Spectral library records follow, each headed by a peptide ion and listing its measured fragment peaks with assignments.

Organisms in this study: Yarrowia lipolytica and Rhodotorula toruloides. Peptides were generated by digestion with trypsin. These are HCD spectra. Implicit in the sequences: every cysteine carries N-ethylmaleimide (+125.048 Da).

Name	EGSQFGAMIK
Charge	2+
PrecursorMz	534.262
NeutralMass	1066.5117
peak	mass/charge	RA	assignment
1	120.0797	3.5	imm(F)
2	129.1012	6.5	y_1-H2O
3	130.0852	11.4	y_1-NH3
4	141.0648	3.3
5	147.1117	32.9	y_1
6	159.0754	2.3	a_2
7	169.0597	13.3	b_2-H2O
8	181.0598	3.0
9	186.0865	3.1
10	187.0702	5.3	b_2
11	198.0861	12.3	internal SQ-H2O
12	216.0967	14.8	internal SQ
13	228.0969	2.9
14	238.0815	2.8
15	242.1853	2.5	y_2-H2O
16	255.1077	17.8	internal GSQ-H2O
17	256.0917	13.0	b_3-H2O
18	260.1053	6.9	internal GAM
19	260.1957	22.8	y_2
20	273.1181	22.1	internal GSQ
21	276.1339	2.6	internal QF
22	318.1440	2.4
23	338.1451	3.3
24	345.1938	2.4
25	356.1555	6.4
26	366.1397	21.9
27	373.1891	4.8	internal GAMI
28	384.1503	31.8	b_4-H2O
29	387.1650	4.9
30	388.7085	7.4
31	391.2362	16.7	y_3
32	407.1738	4.5	internal FGAM
33	409.1985	7.5
34	414.7066	3.9
35	421.1461	5.1
36	423.7106	4.8
37	432.2238	2.3	y_8-H2O^2+
38	432.7169	10.1	y_8-NH3^2+
39	441.2299	2.7	y_8^2+
40	452.2217	3.5
41	462.2731	10.0	y_4
42	468.1873	7.2
43	486.1973	4.8
44	492.2650	3.0
45	503.2253	3.2
46	507.7385	17.4
47	513.2083	2.4
48	516.2527	4.1
49	519.2947	99.0	y_5
50	520.2901	3.0
51	531.2184	12.4	b_5-H2O
52	571.2141	3.7
53	588.2401	9.6	b_6-H2O
54	624.2408	3.2
55	642.2518	6.0
56	659.2778	13.2	b_7-H2O
57	666.3630	100.0	y_6
58	777.3947	25.5	y_7-NH3
59	790.3194	3.1	b_8-H2O
60	794.4205	12.0	y_7
61	810.4369	2.9
62	864.4398	3.4
63	881.4606	18.2	y_8
64	938.4755	9.5	y_9
ID confidence: very strong

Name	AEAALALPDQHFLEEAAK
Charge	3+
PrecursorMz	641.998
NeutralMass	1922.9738
peak	mass/charge	RA	assignment
1	129.1012	5.2	y_1-H2O
2	147.1117	7.8	y_1
3	155.0805	11.3
4	157.1324	27.1	internal AL-CO
5	173.0910	47.9	a_2
6	185.1275	24.7	internal AL
7	201.0858	68.4	b_2
8	211.1432	5.1	internal LP
9	218.1492	6.7	y_2
10	256.1645	33.7	internal AAL
11	272.1230	60.2	b_3
12	289.1858	8.8	y_3
13	298.2113	5.3	internal LAL
14	299.2097	5.7
15	300.1183	4.5
16	315.1651	9.0	a_4
17	327.2018	27.1	internal AALA
18	341.1447	7.1	internal PDQ
19	343.1601	25.3	b_4
20	367.1964	5.1
21	369.2480	6.2	internal ALAL
22	385.2063	4.9	internal EAAL
23	411.2226	7.5
24	412.2900	6.0
25	414.1968	4.1
26	418.2281	8.1	y_4
27	428.2492	7.2	a_5
28	438.2346	5.1	b_5-H2O
29	440.2856	7.1
30	456.2442	9.6	b_5
31	527.2814	8.0	b_6
32	527.7683	6.5	y_9-H2O^2+
33	528.2621	10.4	y_9-NH3^2+
34	536.7734	8.6	y_9^2+
35	547.2691	5.1	y_5
36	594.2885	8.0	y_10^2+
37	625.2738	5.6	internal PDQHF
38	632.8533	4.3
39	633.8086	7.2	y_11-H2O^2+
40	634.3089	7.8	y_11-H2O^2+ 13C
41	660.3551	9.0	y_6
42	699.3559	81.7	y_12^2+
43	734.8738	69.4	y_13^2+
44	738.3603	5.5	internal PDQHFL
45	791.4160	50.0	y_14^2+
46	807.4236	13.8	y_7
47	826.9348	27.2	y_15^2+
48	841.9468	7.3
49	862.4536	31.5	y_16^2+
50	867.3953	4.8
51	883.4570	6.8
52	884.4544	8.0
53	944.4807	15.0	y_8
54	984.5032	8.6
55	985.5071	12.3
56	996.4324	6.3
57	1067.4785	7.6
58	1072.5364	9.0	y_9
59	1097.5839	4.1
60	1098.5898	13.1
61	1138.5139	9.2
62	1187.5698	9.6	y_10
63	1284.6189	100.0	y_11
64	1397.7053	8.0	y_12
ID confidence: very strong

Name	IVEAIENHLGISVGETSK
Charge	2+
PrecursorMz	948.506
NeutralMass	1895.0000
peak	mass/charge	RA	assignment
1	129.1017	10.6	y_1-H2O
2	147.1121	10.6	y_1
3	178.3121	16.3
4	178.3309	8.0
5	185.1637	33.3	a_2
6	201.0860	6.3	internal EA
7	213.1586	38.5	b_2
8	234.1434	23.6	y_2
9	300.1548	13.4	internal VEA
10	314.1690	6.2	internal EAI
11	335.1919	38.7	y_3
12	342.2016	27.9	b_3
13	413.2385	63.0	b_4
14	443.2141	6.7	internal EAIE
15	464.2362	8.9	y_4
16	521.2564	50.5	y_5
17	526.3242	25.2	b_5
18	542.2856	12.5
19	620.3226	19.6	y_6
20	655.3616	16.1	b_6
21	707.3568	80.7	y_7
22	742.3906	28.1	y_14^2+
23	769.4029	16.2	b_7
24	777.9107	68.3	y_15^2+
25	820.4432	17.1	y_8
26	833.4247	18.0	y_16-H2O^2+
27	833.9160	5.8	y_16-NH3^2+
28	842.4230	73.7	y_16^2+
29	860.3781	29.0
30	868.3795	9.1
31	877.4615	100.0	y_9
32	886.3895	37.4
33	891.9640	32.9	y_17^2+
34	904.4034	33.5
35	906.4686	39.2	b_8
36	930.4233	23.2
37	930.9842	14.5
38	939.5001	78.4	p-H2O^2+
39	977.5059	6.1
40	990.5466	69.3	y_10
41	1019.5499	57.3	b_9
42	1076.5725	22.9	b_10
43	1127.6042	55.4	y_11
44	1161.6534	8.1	a_11
45	1172.6564	7.2
46	1189.6597	60.0	b_11
47	1224.6208	10.2	y_12-NH3
48	1241.6498	70.7	y_12
49	1258.6945	8.7	b_12-H2O
50	1276.6904	8.2	b_12
51	1314.9575	5.8
52	1352.6779	13.5	y_13-H2O
53	1357.7471	18.1	b_13-H2O
54	1370.6859	81.3	y_13
55	1371.7142	8.3
56	1375.7560	14.0	b_13
57	1483.7788	30.3	y_14
58	1554.8169	14.6	y_15
59	1561.8171	22.8	b_15
60	1578.0986	6.0
61	1644.8547	7.2	b_16-H2O
62	1662.8755	17.8	b_16
63	1683.8679	18.5	y_16
64	1749.8829	6.9	b_17
ID confidence: very strong